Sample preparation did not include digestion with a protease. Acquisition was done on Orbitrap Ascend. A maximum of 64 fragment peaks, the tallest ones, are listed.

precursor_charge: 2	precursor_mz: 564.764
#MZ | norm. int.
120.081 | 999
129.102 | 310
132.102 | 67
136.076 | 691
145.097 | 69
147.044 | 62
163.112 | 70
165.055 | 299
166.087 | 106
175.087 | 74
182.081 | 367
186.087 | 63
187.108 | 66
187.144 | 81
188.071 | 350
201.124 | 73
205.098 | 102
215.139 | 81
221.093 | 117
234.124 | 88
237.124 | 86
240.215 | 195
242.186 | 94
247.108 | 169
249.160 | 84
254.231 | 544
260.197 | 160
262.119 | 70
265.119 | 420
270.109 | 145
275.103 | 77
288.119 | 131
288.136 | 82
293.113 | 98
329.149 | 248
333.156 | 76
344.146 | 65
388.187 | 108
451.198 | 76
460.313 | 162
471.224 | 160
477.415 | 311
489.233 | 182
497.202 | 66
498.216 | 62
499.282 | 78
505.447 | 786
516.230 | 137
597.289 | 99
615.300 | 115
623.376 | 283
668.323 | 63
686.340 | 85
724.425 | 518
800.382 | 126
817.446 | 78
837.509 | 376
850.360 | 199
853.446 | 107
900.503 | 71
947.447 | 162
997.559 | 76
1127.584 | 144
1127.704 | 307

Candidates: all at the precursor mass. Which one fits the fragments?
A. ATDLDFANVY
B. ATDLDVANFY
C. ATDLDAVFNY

B. b and y ions that find a matching peak: 4 for A, 8 for B and 5 for C.

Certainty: 0.99
Annotation:
120.081 immonium F
136.076 immonium Y
145.097 a2
182.081 y1
270.109 b3-18
288.119 b3
329.149 y2
333.156 int. ANF
344.146 int. DLD
497.202 y4-17
498.216 b5-18
516.230 b5
597.289 b6-18
615.300 b6
668.323 b7-18
686.340 b7
800.382 b8
947.447 b9
Likely interfering peptide: EYLTYSLKL (2+, m/z 565.31): y1 132.102, y2 260.197, b2 293.113, y4 460.313, y5 623.376, y6 724.425, y7 837.509